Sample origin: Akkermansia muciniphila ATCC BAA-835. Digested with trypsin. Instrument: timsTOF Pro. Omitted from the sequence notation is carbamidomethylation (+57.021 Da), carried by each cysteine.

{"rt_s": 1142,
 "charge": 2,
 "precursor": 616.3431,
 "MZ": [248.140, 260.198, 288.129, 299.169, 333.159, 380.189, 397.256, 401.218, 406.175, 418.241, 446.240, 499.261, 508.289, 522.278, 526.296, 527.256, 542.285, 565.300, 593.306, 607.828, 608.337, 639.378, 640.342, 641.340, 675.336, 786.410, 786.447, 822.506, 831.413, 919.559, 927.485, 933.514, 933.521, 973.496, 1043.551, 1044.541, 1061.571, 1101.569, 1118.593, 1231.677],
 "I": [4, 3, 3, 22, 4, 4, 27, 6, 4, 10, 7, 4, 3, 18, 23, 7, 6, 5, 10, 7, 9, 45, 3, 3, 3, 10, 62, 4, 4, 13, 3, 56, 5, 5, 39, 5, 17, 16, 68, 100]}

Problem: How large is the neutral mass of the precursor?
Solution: Computed: 1230.672 Da. Method: (m/z − 1.00728) × 2.

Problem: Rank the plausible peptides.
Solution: IGQFFLEHLK
Conf.: 99%

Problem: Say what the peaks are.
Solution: {"260.20": "y2", "299.17": "b3", "380.19": "LEH internal", "397.26": "y3", "418.24": "a4", "446.24": "b4", "508.29": "y4-H2O", "522.28": "y8-H2O^2", "526.30": "y4", "527.26": "FLEH internal", "593.31": "b5", "607.83": "parent-NH3^2", "639.38": "y5", "786.45": "y6", "933.52": "y7", "1043.55": "y8-H2O", "1044.54": "y8-NH3", "1061.57": "y8", "1101.57": "y9-NH3", "1118.59": "y9", "1231.68": "parent"}

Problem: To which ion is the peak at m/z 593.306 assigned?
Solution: m/z 593.306 is b5: the first 5 residues (IGQFF), charge 1+.